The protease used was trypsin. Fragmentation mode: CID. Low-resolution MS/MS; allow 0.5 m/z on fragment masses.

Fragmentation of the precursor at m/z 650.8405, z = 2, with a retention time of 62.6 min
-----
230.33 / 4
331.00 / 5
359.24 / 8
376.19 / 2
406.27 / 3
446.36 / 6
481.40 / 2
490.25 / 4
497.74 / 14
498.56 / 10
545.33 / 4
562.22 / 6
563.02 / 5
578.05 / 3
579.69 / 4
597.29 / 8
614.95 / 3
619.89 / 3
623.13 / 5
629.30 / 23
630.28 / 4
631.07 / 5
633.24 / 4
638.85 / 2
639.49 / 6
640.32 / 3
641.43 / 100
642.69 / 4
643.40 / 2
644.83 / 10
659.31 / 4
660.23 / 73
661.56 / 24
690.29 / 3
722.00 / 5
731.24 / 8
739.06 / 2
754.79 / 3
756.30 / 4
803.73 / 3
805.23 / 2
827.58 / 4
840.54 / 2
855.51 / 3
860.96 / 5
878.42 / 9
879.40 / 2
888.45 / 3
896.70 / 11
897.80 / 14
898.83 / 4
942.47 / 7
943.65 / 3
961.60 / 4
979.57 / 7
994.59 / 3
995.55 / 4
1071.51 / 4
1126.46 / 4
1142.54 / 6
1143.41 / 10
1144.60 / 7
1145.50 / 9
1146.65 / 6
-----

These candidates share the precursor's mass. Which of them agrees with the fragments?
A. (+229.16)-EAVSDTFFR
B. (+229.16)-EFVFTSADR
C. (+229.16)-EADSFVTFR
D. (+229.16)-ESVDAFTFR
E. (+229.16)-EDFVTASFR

Answer: D ((+229.16)-ESVDAFTFR). Count of matched b and y ions: 5 for A, 3 for B, 7 for C, 12 for D and 5 for E.

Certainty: very high, 99%
Explained peaks: {"y(5)": 641.43, "b(4)": 660.23, "b(6)": 878.42, "b(5)": 731.24, "b(1)": 359.24, "y(8)": 942.47, "b(7)": 979.57, "b(2)": 446.36, "y(6)": 756.30, "b(7)-18": 961.60, "b(3)": 545.33, "b(8)": 1126.46, "y(8) isotope": 943.65, "y(3)-17": 406.27, "y(7)": 855.51, "b(6) isotope": 879.40}